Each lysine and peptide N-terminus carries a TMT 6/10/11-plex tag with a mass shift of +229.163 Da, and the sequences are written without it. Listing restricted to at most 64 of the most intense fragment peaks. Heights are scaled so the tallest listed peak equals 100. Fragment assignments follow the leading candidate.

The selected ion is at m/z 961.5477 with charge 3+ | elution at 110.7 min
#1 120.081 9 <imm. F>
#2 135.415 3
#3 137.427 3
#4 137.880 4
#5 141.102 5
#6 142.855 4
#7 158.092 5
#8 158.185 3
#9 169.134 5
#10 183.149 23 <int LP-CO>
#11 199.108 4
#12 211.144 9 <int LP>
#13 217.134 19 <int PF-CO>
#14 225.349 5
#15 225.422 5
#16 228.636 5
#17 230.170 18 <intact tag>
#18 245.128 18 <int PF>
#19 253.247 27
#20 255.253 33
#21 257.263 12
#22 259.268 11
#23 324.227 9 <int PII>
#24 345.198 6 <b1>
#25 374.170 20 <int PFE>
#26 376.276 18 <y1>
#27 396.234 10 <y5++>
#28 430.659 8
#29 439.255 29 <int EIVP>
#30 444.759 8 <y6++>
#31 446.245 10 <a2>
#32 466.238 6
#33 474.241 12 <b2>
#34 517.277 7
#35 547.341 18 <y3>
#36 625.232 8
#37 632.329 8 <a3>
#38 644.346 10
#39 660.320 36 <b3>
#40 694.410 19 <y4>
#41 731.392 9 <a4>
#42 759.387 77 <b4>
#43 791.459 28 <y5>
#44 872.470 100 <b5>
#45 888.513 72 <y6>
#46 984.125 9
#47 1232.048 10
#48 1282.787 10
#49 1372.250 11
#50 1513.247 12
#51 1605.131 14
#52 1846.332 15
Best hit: DEWVLPFEIVPIIDVPPFGNK
Match probability: 0.99
PTMs: only the fixed ones; Chemical formula: C134[13C]8H214N26[15N]2O35; Precursor error: +6.1 ppm; Intensity explained: 70%; Protein: leucine--tRNA ligase (KIW84_054755, A0A9D5AIW8); Residues: 455-475; Taxon: Pisum sativum; Precursor neutral mass: 2881.621 Da

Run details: Source species: Lathyrus oleraceus subsp. oleraceus. Recorded for this sample: material: seed protein isolate. Proteolysis was carried out with trypsin. The data come from Q Exactive.